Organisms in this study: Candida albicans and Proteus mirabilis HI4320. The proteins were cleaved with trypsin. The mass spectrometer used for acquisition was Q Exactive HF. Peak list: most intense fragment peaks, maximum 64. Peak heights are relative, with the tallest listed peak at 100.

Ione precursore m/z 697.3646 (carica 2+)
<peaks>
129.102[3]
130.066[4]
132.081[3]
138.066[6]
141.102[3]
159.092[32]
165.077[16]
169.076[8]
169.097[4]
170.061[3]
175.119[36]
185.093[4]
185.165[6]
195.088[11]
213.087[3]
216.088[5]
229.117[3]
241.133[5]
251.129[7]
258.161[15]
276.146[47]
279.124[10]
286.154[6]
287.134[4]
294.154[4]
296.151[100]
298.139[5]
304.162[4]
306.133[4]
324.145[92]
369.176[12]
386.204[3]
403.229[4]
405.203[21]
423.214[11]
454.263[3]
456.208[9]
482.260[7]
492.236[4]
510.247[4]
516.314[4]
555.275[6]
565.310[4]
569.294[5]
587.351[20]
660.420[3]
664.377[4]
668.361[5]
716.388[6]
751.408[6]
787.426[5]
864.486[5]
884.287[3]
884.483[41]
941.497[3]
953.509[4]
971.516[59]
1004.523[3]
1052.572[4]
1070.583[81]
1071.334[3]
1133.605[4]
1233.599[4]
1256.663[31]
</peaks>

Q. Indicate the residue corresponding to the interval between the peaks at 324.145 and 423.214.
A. The gap is 99.069, which matches valine (V), residue mass 99.068.

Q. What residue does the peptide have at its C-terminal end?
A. Arginine, symbol R.

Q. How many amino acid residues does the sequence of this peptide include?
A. Length: 12 residues.

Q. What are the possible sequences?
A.
* HWVSPAEAIVER [99%]

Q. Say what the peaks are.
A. y1 = 175.119 | y2 = 304.162 | y3 = 403.229 | y4 = 516.314 | y5 = 587.351 | y6 = 716.388 | y7 = 787.426 | y8 = 884.483 | y9 = 971.516 | y10 = 1070.583 | y11 = 1256.663 | b2 = 324.145 | b3 = 423.214 | b4 = 510.247 | y2-18 = 286.154 | y2-17 = 287.134 | y3-17 = 386.204 | y9-18 = 953.509 | y10-18 = 1052.572 | b2-18 = 306.133 | b3-18 = 405.203 | b4-18 = 492.236 | a2 = 296.151 | int(PA-28) = 141.102 | int(PA) = 169.097 | int(SP) = 185.093 | int(VE) = 229.117 | int(PAE) = 298.139 | int(PAEA) = 369.176 | int(PAEAI) = 482.260 | immonium W = 159.092

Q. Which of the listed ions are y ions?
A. y1, y2, y3, y4, y5, y6, y7, y8, y9, y10 and y11.